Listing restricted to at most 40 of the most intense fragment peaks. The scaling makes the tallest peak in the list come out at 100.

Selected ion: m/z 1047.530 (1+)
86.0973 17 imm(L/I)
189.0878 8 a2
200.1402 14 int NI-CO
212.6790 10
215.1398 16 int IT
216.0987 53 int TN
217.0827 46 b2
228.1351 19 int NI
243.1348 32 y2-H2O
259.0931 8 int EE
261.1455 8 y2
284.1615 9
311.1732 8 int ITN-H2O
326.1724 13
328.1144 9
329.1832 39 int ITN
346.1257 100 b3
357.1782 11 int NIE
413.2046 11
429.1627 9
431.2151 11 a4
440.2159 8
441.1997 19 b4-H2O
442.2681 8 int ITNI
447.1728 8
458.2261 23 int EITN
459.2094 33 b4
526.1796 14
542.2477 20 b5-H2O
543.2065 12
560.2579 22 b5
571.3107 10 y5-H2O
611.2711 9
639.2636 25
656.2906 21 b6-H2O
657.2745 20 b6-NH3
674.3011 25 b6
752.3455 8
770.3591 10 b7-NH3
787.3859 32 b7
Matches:
1) SEEITNIEL 99%
Modified residues: none; Formula: C44H74N10O19; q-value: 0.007; Taxon: Homo sapiens; Residues whose order the peaks leave open: S1-E2, E8-L9

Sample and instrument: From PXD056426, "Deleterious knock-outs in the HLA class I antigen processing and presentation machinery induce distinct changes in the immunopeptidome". The sample under study is from Homo sapiens. Sample details: strain: HAP1; material: cultured cells; extract: HLA class I immunopeptides (W6/32 immunoprecipitation). These are peptides measured without any protease digest. Fragment spectra were generated by HCD and measured on Q Exactive HF.